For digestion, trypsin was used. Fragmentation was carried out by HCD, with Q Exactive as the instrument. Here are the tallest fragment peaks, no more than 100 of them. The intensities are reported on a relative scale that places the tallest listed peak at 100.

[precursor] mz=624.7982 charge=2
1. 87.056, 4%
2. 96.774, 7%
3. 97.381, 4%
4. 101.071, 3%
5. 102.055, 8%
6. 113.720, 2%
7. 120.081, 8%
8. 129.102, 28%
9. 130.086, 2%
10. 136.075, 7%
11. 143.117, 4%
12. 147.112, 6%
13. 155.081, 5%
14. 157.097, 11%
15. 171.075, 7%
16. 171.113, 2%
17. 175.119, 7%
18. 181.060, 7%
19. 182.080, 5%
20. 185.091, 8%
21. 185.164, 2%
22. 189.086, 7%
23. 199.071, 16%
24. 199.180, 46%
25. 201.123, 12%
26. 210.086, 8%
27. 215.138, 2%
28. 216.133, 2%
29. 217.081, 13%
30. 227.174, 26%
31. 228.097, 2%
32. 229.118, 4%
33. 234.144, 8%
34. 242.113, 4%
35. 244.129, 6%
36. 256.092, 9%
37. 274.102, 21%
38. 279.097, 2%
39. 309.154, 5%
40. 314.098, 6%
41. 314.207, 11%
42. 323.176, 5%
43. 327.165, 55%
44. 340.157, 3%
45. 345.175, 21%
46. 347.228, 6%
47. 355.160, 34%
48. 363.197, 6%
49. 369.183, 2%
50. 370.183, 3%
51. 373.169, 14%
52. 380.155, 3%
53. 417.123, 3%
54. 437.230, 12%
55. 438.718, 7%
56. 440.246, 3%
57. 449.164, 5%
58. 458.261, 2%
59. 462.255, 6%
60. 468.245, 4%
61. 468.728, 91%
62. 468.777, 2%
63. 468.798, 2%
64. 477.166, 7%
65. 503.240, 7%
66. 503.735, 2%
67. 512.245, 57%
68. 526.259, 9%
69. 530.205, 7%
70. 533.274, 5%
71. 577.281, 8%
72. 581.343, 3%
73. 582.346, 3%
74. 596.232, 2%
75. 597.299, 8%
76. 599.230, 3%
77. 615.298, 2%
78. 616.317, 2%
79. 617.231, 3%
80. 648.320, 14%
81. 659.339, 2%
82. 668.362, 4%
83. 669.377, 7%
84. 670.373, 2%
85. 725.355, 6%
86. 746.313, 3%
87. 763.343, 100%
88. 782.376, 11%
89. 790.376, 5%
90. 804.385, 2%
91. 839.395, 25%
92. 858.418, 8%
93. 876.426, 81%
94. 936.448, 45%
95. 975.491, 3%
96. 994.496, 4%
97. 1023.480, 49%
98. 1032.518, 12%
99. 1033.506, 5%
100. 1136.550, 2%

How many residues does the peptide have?
12 residues long.

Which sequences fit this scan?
{"ESGVIN(+0.98)ADDLSK": 0.99}

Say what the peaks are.
102.055 = a1 | 129.102 = y1-H2O | 130.086 = y1-NH3 | 147.112 = y1 | 189.086 = a2 | 199.071 = b2-H2O | 216.133 = y2-H2O | 217.081 = b2 | 234.144 = y2 | 244.129 = int(SGV) | 256.092 = b3-H2O | 274.102 = b3 | 345.175 = a4 | 347.228 = y3 | 355.160 = b4-H2O | 373.169 = b4 | 417.123 = int(N(+0.98)ADD) | 438.718 = y8^2+ | 462.255 = y4 | 468.245 = b5-H2O | 577.281 = y5 | 648.320 = y6 | 746.313 = y7-NH3 | 763.343 = y7 | 858.418 = y8-H2O | 876.426 = y8 | 975.491 = y9 | 1032.518 = y10

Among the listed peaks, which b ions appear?
b2, b3 and b4.

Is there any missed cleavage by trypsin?
Missed cleavages: none.

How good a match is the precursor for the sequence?
The expected m/z is 624.8013, making the error -5.0 ppm.